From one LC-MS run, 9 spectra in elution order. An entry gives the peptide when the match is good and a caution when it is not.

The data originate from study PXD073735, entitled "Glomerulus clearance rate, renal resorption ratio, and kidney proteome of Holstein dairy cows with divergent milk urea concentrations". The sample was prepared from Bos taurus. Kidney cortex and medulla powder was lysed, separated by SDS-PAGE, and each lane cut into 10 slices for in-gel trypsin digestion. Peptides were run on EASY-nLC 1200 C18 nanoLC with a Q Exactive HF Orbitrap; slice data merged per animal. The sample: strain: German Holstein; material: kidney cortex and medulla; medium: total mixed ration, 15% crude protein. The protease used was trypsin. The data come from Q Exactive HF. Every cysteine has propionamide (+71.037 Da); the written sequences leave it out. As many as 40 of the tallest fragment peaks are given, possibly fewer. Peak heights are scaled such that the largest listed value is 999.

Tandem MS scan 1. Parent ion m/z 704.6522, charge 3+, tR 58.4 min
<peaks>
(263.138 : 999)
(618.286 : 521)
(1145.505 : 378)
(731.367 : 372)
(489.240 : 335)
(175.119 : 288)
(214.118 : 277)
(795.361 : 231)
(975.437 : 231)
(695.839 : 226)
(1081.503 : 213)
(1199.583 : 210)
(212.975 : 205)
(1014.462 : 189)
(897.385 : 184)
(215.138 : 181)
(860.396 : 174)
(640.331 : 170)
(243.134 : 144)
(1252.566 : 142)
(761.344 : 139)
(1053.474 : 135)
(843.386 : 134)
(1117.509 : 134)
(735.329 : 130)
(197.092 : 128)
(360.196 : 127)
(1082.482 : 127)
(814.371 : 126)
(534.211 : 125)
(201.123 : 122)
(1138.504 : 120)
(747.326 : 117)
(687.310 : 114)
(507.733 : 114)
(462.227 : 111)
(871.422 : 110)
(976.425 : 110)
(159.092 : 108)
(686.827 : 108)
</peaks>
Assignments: 175.119 -> y1+ | 197.092 -> b2-NH3+ | 214.118 -> b2+ | 360.196 -> y3+ | 489.240 -> y4+ | 618.286 -> y5+ | 731.367 -> y6+ | 747.326 -> b7+ | 843.386 -> b8-NH3+ | 860.396 -> y7+ | 975.437 -> y8+ | 1138.504 -> y9+ | 1252.566 -> b11+
Plausible peptides:
1. VNPDTGYINYDQ(+0.98)LEENAR	0.98
Taxon: Bos taurus
Stretches of unproven order: V1-N2, P3-Y7, I8-N9, N16-A17

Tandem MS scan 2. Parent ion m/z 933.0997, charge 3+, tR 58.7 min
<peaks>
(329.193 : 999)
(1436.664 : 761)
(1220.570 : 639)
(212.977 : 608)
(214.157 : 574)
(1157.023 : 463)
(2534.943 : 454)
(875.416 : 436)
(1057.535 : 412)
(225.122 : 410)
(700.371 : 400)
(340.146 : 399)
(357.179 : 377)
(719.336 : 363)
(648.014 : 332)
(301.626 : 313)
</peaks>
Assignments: 214.157 -> a2+ | 225.122 -> b2-NH3+ | 329.193 -> y3+ | 340.146 -> b3-NH3+ | 357.179 -> b3+ | 700.371 -> y6+ | 875.416 -> y15++ | 1057.535 -> y9+ | 1157.023 -> y19++ | 1220.570 -> y10+ | 1436.664 -> y12+
Plausible peptides:
1. QLDQCEM(+15.99)ILQ(+0.98)ASEYEDLENKPGR	0.60
2. QLDQCEM(+15.99)ILQASEYEDLENKPGR at M+1	0.25
The extra dalton could be deamidation or an isotope peak.
Taxon: Bos taurus

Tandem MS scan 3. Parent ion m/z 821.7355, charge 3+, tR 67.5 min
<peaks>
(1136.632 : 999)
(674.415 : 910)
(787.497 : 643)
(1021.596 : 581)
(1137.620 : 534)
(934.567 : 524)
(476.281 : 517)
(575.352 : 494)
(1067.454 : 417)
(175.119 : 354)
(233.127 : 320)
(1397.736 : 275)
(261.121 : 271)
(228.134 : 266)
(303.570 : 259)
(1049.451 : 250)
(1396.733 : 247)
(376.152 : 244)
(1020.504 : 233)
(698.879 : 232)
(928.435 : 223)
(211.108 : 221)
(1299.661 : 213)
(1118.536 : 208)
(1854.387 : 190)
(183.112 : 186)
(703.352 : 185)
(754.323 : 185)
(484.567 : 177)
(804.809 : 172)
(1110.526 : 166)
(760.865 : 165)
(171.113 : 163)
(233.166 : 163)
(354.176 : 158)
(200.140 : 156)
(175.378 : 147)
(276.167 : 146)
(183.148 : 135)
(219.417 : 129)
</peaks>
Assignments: 175.119 -> y1+ | 200.140 -> a2+ | 211.108 -> b2-NH3+ | 228.134 -> b2+ | 233.127 -> int. PY-CO | 261.121 -> int. PY | 376.152 -> int. PYN(+0.98) | 476.281 -> y4+ | 575.352 -> y5+ | 674.415 -> y6+ | 698.879 -> y12++ | 787.497 -> y7+ | 934.567 -> y8+ | 1021.596 -> y9+ | 1049.451 -> b9-H2O+ | 1067.454 -> b9+ | 1118.536 -> y19++ | 1136.632 -> y10+ | 1396.733 -> y12+ | 1397.736 -> y12+ isotope
Plausible peptides:
1. LNPDHQTCSPYN(+0.98)SFIVVSTLR	0.99
Taxon: Bos taurus
Stretches of unproven order: L1-N2, P3-S9, P10-Y11, S18-L20

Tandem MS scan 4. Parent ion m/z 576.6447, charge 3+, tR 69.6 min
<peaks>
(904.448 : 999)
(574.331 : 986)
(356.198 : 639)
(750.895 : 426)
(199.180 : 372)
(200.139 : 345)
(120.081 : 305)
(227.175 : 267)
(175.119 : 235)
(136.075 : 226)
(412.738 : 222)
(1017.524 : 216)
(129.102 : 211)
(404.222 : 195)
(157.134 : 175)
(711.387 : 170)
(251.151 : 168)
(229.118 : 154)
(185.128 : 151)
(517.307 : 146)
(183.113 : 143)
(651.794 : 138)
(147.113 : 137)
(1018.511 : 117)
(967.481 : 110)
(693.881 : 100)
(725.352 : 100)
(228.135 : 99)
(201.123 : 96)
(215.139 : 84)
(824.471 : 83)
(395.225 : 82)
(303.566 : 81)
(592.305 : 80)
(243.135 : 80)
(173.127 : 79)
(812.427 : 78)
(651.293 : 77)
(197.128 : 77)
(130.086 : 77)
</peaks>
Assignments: 157.134 -> int. AL-CO | 175.119 -> y1+ | 185.128 -> int. AL | 199.180 -> int. LL-CO | 200.139 -> a2+ | 227.175 -> int. LL | 228.135 -> b2+ | 251.151 -> int. LH | 356.198 -> y7++ | 404.222 -> y4+ | 412.738 -> y8++ | 517.307 -> y5+ | 574.331 -> y6+ | 693.881 -> y13++ | 711.387 -> y7+ | 750.895 -> y14++ | 824.471 -> y8+ | 904.448 -> b8+ | 1017.524 -> b9+
Plausible peptides:
1. NLNQALLDLHGLASAR with a sodium ion in place of a proton (+21.982 Da) (unlocalised)	0.90

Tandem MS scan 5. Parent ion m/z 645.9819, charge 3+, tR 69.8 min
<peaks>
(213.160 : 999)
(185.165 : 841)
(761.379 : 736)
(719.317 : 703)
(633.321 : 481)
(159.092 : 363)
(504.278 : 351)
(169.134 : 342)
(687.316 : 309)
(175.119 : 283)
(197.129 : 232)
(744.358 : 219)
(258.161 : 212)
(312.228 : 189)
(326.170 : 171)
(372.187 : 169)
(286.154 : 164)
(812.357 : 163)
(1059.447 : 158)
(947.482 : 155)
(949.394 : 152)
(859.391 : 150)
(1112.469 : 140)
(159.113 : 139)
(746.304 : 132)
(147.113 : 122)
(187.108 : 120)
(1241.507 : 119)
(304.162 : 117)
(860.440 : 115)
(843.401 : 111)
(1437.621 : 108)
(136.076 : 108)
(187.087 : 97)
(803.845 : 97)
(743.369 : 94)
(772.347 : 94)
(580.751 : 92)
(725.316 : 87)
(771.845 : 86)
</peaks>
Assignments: 136.076 -> immonium Y | 147.113 -> y1+ | 159.092 -> immonium W | 169.134 -> int. PV-CO | 185.165 -> a2+ | 197.129 -> int. PV | 213.160 -> b2+ | 258.161 -> int. VW-CO | 286.154 -> int. VW | 312.228 -> b3+ | 326.170 -> int. PVE | 687.316 -> y11-CH4SO++ | 719.317 -> y11++ | 725.316 -> y5+ | 803.845 -> y12-NH3++ | 812.357 -> y12++ | 949.394 -> y7+ | 1112.469 -> y8+ | 1241.507 -> y9+ | 1437.621 -> y11+
Plausible peptides:
1. VLVWPVEYSHWM(+15.99)NMK at M+1	0.50
2. VLVWPVEYSHWMNM(+15.99)K at M+1	0.40
The site of the modification is ambiguous.
Taxon: Bos taurus

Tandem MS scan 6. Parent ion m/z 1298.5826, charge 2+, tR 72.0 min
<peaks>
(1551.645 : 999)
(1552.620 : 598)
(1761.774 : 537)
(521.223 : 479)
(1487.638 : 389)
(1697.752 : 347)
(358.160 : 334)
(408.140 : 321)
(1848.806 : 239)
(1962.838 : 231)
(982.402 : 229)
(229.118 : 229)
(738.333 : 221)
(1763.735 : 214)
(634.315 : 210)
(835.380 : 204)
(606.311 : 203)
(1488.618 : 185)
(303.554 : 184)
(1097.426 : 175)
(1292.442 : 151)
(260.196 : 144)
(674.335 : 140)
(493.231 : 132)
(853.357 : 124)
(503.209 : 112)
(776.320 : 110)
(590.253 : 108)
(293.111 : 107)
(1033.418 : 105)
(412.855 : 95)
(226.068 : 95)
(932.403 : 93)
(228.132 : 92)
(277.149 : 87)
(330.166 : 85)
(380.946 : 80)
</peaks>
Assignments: 228.132 -> int. LN | 229.118 -> b2+ | 260.196 -> y2+ | 293.111 -> int. EY | 330.166 -> a3+ | 358.160 -> b3+ | 408.140 -> int. DEY | 493.231 -> a4+ | 503.209 -> b4-H2O+ | 521.223 -> b4+ | 674.335 -> y6-CH4SO+ | 738.333 -> y6+ | 776.320 -> y13++ | 835.380 -> b7+ | 853.357 -> y7+ | 982.402 -> y8+ | 1097.426 -> y9+ | 1487.638 -> y13-CH4SO+ | 1551.645 -> y13+ | 1761.774 -> y15+ | 1848.806 -> y16+ | 1962.838 -> y17+
Plausible peptides:
1. LDEYLNSPLPDEIDEN(+0.98)SM(+15.99)EDIK	0.99
Taxon: Bos taurus
Stretches of unproven order: L1-D2, P8-L9, P10-I13, S17-D20, I21-K22

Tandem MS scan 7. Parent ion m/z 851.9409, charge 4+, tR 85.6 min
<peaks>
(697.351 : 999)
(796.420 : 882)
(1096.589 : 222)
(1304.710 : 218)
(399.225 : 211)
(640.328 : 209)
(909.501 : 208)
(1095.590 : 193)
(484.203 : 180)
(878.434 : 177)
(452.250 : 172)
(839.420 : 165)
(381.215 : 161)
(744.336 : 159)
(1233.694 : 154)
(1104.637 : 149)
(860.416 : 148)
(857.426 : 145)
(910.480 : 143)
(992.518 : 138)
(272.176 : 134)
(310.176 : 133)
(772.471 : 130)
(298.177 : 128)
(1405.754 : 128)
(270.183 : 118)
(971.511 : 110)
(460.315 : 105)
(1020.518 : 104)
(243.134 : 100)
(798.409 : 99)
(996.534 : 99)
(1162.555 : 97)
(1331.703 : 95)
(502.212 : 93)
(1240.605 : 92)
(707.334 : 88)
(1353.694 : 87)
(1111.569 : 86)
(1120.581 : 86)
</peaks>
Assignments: 243.134 -> int. LE | 270.183 -> int. IVG | 310.176 -> y2+ | 484.203 -> b5-H2O+ | 502.212 -> b5+ | 640.328 -> y6+ | 697.351 -> y7+ | 744.336 -> b7+ | 796.420 -> y8+ | 839.420 -> b8-H2O+ | 857.426 -> b8+ | 909.501 -> y9+ | 1095.590 -> y10+ | 1096.589 -> y10+ isotope
Plausible peptides:
1. SLDDALELIEDPELTNKVDVVWIVGGSSVYK at M+1	0.55
2. SLDDALELIEDPELTN(+0.98)KVDVVWIVGGSSVYK	0.35
The extra dalton could be deamidation or an isotope peak.
Taxon: Bos taurus

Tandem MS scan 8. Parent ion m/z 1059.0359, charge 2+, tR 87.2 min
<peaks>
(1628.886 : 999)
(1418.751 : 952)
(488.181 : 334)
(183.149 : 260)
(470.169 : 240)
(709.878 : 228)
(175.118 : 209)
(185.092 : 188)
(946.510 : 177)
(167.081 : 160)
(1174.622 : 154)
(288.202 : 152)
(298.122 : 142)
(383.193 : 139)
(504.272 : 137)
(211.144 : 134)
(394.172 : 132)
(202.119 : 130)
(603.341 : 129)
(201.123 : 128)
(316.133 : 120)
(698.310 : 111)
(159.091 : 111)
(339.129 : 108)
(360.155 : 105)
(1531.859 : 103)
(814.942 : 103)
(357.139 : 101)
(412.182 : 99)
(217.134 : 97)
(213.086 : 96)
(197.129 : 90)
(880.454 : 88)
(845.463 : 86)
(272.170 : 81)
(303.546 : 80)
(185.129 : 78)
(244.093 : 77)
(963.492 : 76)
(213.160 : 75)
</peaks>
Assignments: 167.081 -> int. PS-H2O | 175.118 -> y1+ | 183.149 -> int. PL-CO | 185.092 -> int. PS | 211.144 -> int. PL | 213.086 -> int. DP | 213.160 -> int. IV | 288.202 -> y2+ | 298.122 -> int. PSM-H2O | 316.133 -> int. PSM | 339.129 -> b4-H2O+ | 357.139 -> b4+ | 360.155 -> int. PFD | 470.169 -> b5-H2O+ | 488.181 -> b5+ | 504.272 -> y4+ | 603.341 -> y5+ | 698.310 -> b7+ | 709.878 -> y12++ | 814.942 -> y14++ | 845.463 -> y7+ | 880.454 -> y15++ | 946.510 -> y8+ | 963.492 -> y17-H2O++ | 1174.622 -> y10+ | 1418.751 -> y12+ | 1531.859 -> y13+ | 1628.886 -> y14+
Plausible peptides:
1. GDPSMPLPFDLTEIVSELR at M+1	0.99
Taxon: Bos taurus
Stretches of unproven order: G1-S4, P8-F9, D10-L11, E13-I14, S16-E17

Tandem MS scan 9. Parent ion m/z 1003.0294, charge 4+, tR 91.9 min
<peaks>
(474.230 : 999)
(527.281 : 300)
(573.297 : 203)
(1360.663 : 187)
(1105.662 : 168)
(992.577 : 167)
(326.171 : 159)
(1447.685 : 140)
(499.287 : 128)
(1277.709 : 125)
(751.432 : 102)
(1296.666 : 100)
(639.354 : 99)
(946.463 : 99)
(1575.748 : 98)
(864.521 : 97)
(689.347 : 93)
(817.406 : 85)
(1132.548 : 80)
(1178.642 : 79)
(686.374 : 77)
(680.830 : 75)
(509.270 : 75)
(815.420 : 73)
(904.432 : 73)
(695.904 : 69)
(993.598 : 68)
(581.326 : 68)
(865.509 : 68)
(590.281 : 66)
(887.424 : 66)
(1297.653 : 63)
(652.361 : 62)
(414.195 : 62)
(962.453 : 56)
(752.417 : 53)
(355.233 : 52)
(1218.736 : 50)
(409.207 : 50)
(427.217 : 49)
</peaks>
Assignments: 326.171 -> int. PLD | 355.233 -> int. QLL | 414.195 -> b5+ | 427.217 -> int. PLDT | 474.230 -> y4+ | 499.287 -> a6+ | 509.270 -> b6-H2O+ | 527.281 -> b6+ | 573.297 -> y5+ | 581.326 -> int. PQLLE | 590.281 -> int. PLDTY | 652.361 -> int. PQLLEA | 680.830 -> y12++ | 686.374 -> y6+ | 689.347 -> int. PLDTYV | 815.420 -> y7+ | 946.463 -> y8+ | 1132.548 -> y20++ | 1178.642 -> b12+ | 1277.709 -> b13+ | 1296.666 -> y12-CH4SO+ | 1360.663 -> y12+ | 1447.685 -> y13+ | 1575.748 -> y14+
Plausible peptides:
1. ADGLGIPQLLEAVLQLLPLDTYVQSPAM(+15.99)VMELVPSDR at M+1	0.60
2. ADGLGIPQLLEAVLQLLPLDTYVQSPAMVM(+15.99)ELVPSDR at M+1	0.15
3. ADGLGIPQLLEAVLQ(+0.98)LLPLDTYVQSPAM(+15.99)VMELVPSDR	0.10
Taxon: Bos taurus